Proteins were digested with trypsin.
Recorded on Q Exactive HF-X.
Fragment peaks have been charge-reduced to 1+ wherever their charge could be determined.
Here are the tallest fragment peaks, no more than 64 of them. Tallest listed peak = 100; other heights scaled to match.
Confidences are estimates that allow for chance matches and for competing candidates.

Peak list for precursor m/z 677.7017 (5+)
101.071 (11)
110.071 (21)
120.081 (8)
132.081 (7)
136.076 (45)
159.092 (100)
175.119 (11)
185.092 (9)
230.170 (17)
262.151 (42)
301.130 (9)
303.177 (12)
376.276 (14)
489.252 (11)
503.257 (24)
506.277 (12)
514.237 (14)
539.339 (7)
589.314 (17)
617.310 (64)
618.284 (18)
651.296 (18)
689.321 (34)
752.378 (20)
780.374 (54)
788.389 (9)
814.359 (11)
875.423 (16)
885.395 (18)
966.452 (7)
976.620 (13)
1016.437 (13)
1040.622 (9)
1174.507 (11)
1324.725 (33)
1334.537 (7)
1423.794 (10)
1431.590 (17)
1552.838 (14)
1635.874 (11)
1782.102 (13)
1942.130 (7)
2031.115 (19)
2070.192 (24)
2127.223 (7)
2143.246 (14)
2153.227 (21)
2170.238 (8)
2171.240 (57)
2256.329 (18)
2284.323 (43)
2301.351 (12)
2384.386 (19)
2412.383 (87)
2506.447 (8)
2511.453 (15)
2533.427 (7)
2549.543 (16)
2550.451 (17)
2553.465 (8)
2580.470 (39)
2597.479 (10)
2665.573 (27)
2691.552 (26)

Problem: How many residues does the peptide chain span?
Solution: Its length is 27 residues.

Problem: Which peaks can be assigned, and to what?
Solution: 175.119 is y1 | 262.151 is y2 | 514.237 is y4 | 651.296 is y5 | 814.359 is y6 | 885.395 is y7 | 1016.437 is y8 | 1174.507 is y10 | 1334.537 is y11 | 1431.590 is y12 | 489.252 is b3 | 617.310 is b4 | 780.374 is b5 | 966.452 is b6 | 589.314 is a4 | 752.378 is a5 | 101.071 is imm Q | 110.071 is imm H | 136.076 is imm Y | 159.092 is imm W | 230.170 is tag ion

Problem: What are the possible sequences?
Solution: [+229.1629]-DSGQYWPSIYHTMASPC[+57.0215]SAMAYHHDSR [firm, 99%]

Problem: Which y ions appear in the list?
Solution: y1, y2, y4, y5, y6, y7, y8, y10, y11 and y12.

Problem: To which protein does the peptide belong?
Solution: WD repeat and FYVE domain-containing protein 1 (WDFY1, Q8IWB7), residues 55 to 81.